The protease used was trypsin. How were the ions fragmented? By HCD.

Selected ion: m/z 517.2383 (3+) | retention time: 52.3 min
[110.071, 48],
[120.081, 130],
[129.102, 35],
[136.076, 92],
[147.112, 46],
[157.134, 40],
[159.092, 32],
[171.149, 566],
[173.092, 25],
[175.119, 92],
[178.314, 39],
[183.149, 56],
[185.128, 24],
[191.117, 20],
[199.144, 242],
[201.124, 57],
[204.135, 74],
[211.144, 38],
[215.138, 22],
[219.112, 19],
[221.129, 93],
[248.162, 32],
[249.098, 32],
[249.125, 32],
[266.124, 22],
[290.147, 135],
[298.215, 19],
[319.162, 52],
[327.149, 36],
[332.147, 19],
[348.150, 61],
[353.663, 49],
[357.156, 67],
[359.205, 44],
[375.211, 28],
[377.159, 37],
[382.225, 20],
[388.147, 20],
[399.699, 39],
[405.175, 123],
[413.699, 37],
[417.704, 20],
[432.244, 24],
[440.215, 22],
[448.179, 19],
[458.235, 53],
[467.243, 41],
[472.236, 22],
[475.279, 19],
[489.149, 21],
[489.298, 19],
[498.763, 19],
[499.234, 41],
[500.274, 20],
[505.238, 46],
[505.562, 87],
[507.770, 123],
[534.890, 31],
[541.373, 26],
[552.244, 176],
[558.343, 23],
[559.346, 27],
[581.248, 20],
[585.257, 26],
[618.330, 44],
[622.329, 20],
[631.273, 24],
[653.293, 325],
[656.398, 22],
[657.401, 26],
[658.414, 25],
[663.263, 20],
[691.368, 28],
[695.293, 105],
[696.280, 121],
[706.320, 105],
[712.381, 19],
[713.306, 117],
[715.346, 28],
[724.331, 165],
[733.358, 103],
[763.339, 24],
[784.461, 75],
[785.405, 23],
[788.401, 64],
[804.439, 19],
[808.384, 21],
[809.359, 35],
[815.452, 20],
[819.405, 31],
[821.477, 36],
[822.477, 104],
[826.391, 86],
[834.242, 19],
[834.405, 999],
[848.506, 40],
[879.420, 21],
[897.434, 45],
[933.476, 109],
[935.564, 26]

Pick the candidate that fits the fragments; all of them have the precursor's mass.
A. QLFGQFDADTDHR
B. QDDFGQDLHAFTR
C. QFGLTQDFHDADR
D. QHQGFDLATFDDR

D, namely QHQGFDLATFDDR. Matches among the b and y ions: 2 for A, 1 for B, 2 for C and 13 for D.

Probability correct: 99%
Assigned peaks: 110.07 -> imm H | 120.08 -> imm F | 175.12 -> y(1)+ | 249.10 -> b(2)-NH3+ | 266.12 -> b(2)+ | 290.15 -> y(2)+ | 327.15 -> y(5)++ | 348.15 -> b(6)-H2O++ | 353.66 -> y(6)-H2O++ | 357.16 -> b(6)++ | 377.16 -> b(3)-NH3+ | 388.15 -> y(3)-NH3+ | 405.18 -> y(3)+ | 413.70 -> b(7)++ | 440.22 -> b(8)-H2O++ | 552.24 -> y(4)+ | 581.25 -> b(5)-NH3+ | 653.29 -> y(5)+ | 695.29 -> b(6)-H2O+ | 696.28 -> b(6)-NH3+ | 706.32 -> y(6)-H2O+ | 713.31 -> b(6)+ | 724.33 -> y(6)+ | 808.38 -> b(7)-H2O+ | 809.36 -> b(7)-NH3+ | 819.41 -> y(7)-H2O+ | 826.39 -> b(7)+ | 879.42 -> b(8)-H2O+ | 897.43 -> b(8)+